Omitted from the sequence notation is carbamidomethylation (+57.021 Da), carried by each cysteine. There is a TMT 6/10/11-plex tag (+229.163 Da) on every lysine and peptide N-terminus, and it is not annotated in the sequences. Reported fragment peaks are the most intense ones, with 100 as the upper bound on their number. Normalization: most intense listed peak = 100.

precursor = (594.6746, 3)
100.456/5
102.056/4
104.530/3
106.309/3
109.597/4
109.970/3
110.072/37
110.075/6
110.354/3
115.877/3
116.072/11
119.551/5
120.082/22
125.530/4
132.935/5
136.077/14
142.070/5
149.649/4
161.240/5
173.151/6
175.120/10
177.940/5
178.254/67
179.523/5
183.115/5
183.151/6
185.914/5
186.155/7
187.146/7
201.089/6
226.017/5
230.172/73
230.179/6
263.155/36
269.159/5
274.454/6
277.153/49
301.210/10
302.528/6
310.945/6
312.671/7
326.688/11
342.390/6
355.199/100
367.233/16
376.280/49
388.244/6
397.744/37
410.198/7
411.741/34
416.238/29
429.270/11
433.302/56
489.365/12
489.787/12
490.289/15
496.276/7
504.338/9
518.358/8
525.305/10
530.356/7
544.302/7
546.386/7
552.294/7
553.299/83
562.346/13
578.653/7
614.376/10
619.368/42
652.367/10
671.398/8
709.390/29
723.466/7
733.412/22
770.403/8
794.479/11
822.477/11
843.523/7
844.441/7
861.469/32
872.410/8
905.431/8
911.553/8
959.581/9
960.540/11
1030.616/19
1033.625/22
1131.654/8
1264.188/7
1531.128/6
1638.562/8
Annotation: 102.056 [E immonium], 110.072 [H immonium], 230.172 [cleaved tag], 277.153 [b3(2+)], 326.688 [b4(2+)], 355.199 [b5(2+)], 376.280 [y1], 388.244 [a2], 411.741 [b6(2+)], 416.238 [b2], 433.302 [y2], 489.787 [b8(2+)], 490.289 [b8(2+) isotope], 525.305 [b9(2+)], 553.299 [b3], 562.346 [y3], 619.368 [y4], 652.367 [b4], 709.390 [b5], 733.412 [y5], 794.479 [a6], 822.477 [b6], 844.441 [y7-NH3], 861.469 [y7], 960.540 [y8]
Candidate sequences:
1. GEHVGLVGANGEGK (0.99)
Modifications: only the fixed ones | Chemical formula: C71[13C]8H130N20[15N]2O24 | Precursor error: +10.2 ppm | Share of listed intensity explained: 55% | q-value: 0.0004 | Source protein: ABC transporter related (Dhaf_3134, B8G096) | Protein positions: 29-42 | Species: Desulfitobacterium hafniense | Observed mass: 1781.002 Da

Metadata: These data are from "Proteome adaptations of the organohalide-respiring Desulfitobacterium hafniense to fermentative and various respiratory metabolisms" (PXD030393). The biological material was derived from Desulfitobacterium hafniense DCB-2. Recorded for this sample: strain: DCB-2; material: cells; extract: OFF-Gel peptide fraction; fraction: 04. Proteins were digested with trypsin. Precursors were fragmented using HCD; instrument: Orbitrap Fusion Lumos.